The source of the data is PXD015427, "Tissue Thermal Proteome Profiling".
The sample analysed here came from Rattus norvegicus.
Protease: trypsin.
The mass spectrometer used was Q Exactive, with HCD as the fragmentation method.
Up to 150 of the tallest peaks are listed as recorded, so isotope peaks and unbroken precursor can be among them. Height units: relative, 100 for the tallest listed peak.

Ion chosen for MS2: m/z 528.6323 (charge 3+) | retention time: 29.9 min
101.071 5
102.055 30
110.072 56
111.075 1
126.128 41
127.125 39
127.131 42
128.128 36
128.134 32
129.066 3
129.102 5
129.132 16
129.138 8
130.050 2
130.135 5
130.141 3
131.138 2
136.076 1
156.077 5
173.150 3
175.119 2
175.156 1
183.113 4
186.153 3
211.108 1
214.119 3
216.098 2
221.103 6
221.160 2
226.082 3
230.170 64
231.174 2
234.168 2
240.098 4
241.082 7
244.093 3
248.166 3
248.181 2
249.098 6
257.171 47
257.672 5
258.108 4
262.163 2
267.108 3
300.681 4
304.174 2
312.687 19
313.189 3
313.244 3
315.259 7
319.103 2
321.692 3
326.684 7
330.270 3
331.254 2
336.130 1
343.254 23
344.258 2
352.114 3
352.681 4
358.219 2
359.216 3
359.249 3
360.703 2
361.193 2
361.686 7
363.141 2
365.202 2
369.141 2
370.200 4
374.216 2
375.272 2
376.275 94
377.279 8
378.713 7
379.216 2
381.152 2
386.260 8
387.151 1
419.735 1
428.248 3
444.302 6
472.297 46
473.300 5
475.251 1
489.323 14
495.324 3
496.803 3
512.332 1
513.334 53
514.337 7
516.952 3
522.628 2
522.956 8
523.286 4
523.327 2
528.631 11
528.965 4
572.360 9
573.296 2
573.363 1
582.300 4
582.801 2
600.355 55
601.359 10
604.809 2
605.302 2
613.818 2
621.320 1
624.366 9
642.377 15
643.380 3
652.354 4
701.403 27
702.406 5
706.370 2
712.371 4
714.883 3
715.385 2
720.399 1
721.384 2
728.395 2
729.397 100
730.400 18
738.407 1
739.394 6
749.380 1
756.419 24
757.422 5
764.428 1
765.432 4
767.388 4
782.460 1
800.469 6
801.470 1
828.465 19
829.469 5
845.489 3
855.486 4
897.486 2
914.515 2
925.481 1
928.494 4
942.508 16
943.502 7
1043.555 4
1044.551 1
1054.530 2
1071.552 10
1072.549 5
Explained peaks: 376.275 (y1), 513.334 (y2), 257.171 (y2(2+)), 642.377 (y3), 321.692 (y3(2+)), 756.419 (y4), 378.713 (y4(2+)), 855.486 (y5), 428.248 (y5(2+)), 621.320 (y8(2+)), 343.254 (b1), 472.297 (b2), 600.355 (b3), 729.397 (b4), 828.465 (b5), 942.508 (b6), 1071.552 (b7), 604.809 (b8(2+)), 359.249 (y1-17), 495.324 (y2-18), 624.366 (y3-18), 312.687 (y3-18(2+)), 738.407 (y4-18), 739.394 (y4-17), 370.200 (y4-17(2+)), 419.735 (y5-17(2+)), 712.371 (b4-17), 925.481 (b6-17), 1054.530 (b7-17), 315.259 (a1), 444.302 (a2), 572.360 (a3), 701.403 (a4), 800.469 (a5), 914.515 (a6), 1043.555 (a7), 522.628 (parent-18(3+)), 522.956 (parent-17(3+)), 528.631 (parent(3+)), 214.119 (internal VN), 216.098 (internal NE-28), 226.082 (internal NE-18), 240.098 (internal EQ-18), 244.093 (internal NE), 249.098 (internal EH-18), 258.108 (internal EQ), 267.108 (internal EH), 363.141 (internal NEH-18), 369.141 (internal EQE-18), 381.152 (internal NEH), 387.151 (internal EQE), 101.071 (immonium Q), 102.055 (immonium E), 110.072 (immonium H), 230.170 (intact tag), 126.128 (reporter ion), 127.125 (reporter ion), 127.131 (reporter ion), 128.128 (reporter ion), 128.134 (reporter ion), 129.132 (reporter ion), 129.138 (reporter ion), 130.135 (reporter ion), 130.141 (reporter ion), 131.138 (reporter ion), 111.075 (immonium H iso1), 231.174 (intact tag iso1), 257.672 (y2(2+) iso1), 313.189 (y3-18(2+) iso1), 344.258 (b1 iso1), 377.279 (y1 iso1), 379.216 (y4(2+) iso1), 473.300 (b2 iso1), 514.337 (y2 iso1), 523.286 (parent-17(3+) iso1), 528.965 (parent(3+) iso1), 573.363 (a3 iso1), 601.359 (b3 iso1), 643.380 (y3 iso1), 702.406 (a4 iso1), 730.400 (b4 iso1), 757.422 (y4 iso1), 801.470 (a5 iso1), 829.469 (b5 iso1), 1044.551 (a7 iso1), 1072.549 (b7 iso1)
Sequences that fit:
#1 [TMT6plex]-LEQEVNEHK[TMT6plex] (prob. 99%)
Modified residues: a TMT 6/10/11-plex tag on the N-terminus and a TMT 6/10/11-plex tag on K9 | Mass error: +1.9 ppm | Share of listed intensity explained: 86% | Bond coverage: 8 of 8 | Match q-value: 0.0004 | Order taken from the database: none